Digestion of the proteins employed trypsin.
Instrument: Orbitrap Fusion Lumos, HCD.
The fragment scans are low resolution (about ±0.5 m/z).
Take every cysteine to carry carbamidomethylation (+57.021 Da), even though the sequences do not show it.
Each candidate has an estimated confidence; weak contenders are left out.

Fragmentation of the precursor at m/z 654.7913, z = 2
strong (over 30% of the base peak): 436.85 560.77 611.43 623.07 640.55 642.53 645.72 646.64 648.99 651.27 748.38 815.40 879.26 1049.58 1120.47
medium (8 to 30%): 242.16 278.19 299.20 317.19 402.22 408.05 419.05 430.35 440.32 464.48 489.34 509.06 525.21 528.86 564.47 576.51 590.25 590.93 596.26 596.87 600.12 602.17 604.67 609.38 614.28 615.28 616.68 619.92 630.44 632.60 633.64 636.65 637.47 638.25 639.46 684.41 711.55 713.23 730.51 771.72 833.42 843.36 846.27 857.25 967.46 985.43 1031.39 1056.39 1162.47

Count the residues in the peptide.
12 residues in total.

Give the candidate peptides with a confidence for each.
STAGIMHM[Oxidation]GEMK - confident

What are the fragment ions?
| m/z | ion |
|---|---|
| 645.72 | precursor-H2O(2+) |
| 879.26 | y7 |
| 560.77 | y10(2+) |
| 1049.58 | y9 |
| 611.43 | y5 or y11(2+) |
| 1120.47 | y10 |
| 748.38 | y6 |
| 278.19 | y2 |
| 242.16 | b3-H2O |
| 317.19 | b4 |
| 1031.39 | b10 |
| 440.32 | y7(2+) |
| 402.22 | a5 |
| 430.35 | b5 |
| 299.20 | b4-H2O |
| 464.48 | y4 |
| 1162.47 | b11 |

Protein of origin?
Myosin-3 (myo-3, P12844), residues 355 to 366.